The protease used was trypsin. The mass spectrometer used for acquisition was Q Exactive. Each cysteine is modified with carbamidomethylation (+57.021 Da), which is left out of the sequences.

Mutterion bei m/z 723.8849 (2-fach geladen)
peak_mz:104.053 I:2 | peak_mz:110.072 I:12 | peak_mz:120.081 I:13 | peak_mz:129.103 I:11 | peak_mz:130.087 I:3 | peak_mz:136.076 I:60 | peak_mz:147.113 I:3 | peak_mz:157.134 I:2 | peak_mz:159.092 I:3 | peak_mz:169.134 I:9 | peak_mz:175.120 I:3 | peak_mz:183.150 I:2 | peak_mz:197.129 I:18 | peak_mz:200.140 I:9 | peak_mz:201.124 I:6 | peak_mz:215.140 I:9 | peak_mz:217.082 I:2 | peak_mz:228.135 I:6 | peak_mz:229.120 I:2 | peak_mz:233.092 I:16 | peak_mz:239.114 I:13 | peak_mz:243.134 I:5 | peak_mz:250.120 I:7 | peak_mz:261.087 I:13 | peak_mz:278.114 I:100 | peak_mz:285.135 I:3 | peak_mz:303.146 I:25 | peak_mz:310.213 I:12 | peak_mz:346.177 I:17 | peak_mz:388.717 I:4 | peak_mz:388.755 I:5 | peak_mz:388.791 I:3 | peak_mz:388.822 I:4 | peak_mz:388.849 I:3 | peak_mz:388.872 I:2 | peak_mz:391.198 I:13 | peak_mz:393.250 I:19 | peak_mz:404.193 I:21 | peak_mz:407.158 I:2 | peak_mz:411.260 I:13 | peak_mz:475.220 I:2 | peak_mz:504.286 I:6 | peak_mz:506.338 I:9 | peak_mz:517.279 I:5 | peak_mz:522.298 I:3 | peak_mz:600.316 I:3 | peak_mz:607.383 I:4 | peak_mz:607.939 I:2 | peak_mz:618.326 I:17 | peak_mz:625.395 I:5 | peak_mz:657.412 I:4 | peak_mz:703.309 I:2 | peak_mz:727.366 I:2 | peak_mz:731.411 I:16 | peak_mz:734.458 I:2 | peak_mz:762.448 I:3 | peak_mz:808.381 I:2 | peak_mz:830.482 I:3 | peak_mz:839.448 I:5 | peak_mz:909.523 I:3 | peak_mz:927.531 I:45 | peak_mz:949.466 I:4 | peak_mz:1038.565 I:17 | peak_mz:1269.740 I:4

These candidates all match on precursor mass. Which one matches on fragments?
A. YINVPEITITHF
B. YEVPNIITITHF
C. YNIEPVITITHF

Final answer: C, YNIEPVITITHF. Tally of matched b and y ions: 6 for A, 5 for B and 9 for C.

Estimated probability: 99%
Matched peaks: y_2 = 303.15, y_3 = 404.19, y_4 = 517.28, y_5 = 618.33, y_6 = 731.41, y_7 = 830.48, y_8 = 927.53, b_2 = 278.11, b_3 = 391.20, y_2-H2O = 285.14, y_5-H2O = 600.32, y_8-H2O = 909.52, y_9-H2O = 1038.57, b_2-NH3 = 261.09, a_2 = 250.12, int(PV-CO) = 169.13, int(PV) = 197.13, int(NI-CO) = 200.14, int(IT) = 215.14, int(NI) = 228.14, int(TH) = 239.11, int(IE) = 243.13, int(PVI) = 310.21, int(PVIT) = 411.26, int(PVITIT) = 625.40, Imm-H = 110.07, Imm-F = 120.08, Imm-Y = 136.08